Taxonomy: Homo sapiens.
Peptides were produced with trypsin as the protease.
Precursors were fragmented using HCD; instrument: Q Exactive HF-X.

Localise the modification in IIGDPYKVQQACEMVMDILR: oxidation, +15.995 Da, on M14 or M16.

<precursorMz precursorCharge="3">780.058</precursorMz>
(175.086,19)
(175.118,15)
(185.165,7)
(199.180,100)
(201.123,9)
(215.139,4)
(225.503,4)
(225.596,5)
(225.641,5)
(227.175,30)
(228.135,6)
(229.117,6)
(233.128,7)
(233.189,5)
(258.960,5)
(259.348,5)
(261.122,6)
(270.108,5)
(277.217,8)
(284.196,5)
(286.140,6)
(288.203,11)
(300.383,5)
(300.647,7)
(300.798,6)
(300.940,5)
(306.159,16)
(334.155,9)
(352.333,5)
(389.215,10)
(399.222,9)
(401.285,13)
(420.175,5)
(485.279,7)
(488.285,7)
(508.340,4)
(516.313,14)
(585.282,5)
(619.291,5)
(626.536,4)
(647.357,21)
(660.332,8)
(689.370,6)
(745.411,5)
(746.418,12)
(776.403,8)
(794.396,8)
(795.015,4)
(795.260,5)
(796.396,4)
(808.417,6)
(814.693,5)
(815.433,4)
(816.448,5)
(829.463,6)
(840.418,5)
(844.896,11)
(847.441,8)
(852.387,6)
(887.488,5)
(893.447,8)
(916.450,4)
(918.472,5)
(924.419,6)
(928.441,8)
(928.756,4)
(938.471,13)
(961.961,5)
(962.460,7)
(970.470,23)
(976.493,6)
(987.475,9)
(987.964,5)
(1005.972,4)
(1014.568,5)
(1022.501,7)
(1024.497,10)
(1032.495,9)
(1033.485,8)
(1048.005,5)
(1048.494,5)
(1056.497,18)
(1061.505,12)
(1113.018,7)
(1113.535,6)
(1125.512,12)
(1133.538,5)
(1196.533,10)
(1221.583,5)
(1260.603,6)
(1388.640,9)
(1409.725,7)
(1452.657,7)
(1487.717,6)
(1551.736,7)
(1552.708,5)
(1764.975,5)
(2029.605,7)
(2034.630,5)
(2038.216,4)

The evidence from y5 at 647.357 and y6 at 746.418 fits M14 and not M16. Site = M14; peptide = IIGDPYKVQQACEM[Oxidation]VMDILR.

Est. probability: 99%
Annotated peaks: 175.12 (y1), 199.18 (a2), 227.18 (b2), 270.11 (int GDP), 284.20 (b3), 286.14 (int IGD), 288.20 (y2), 389.22 (int PYK), 399.22 (b4), 401.29 (y3), 488.29 (int PYKV), 516.31 (y4), 647.36 (y5), 746.42 (y6), 808.42 (y14-CH4SO++), 829.46 (y7-CH4SO), 840.42 (y14++), 893.45 (y7), 938.47 (y16-CH4SO++), 961.96 (y16-NH3++), 962.46 (y16-NH3++ isotope), 970.47 (y16++), 1014.57 (b9), 1022.50 (y8), 1024.50 (y18-CH4SO++), 1048.01 (y18-NH3++), 1056.50 (y18++), 1061.51 (y9-CH4SO), 1125.51 (y9), 1196.53 (y10), 1260.60 (y11-CH4SO), 1452.66 (y12), 1551.74 (y13)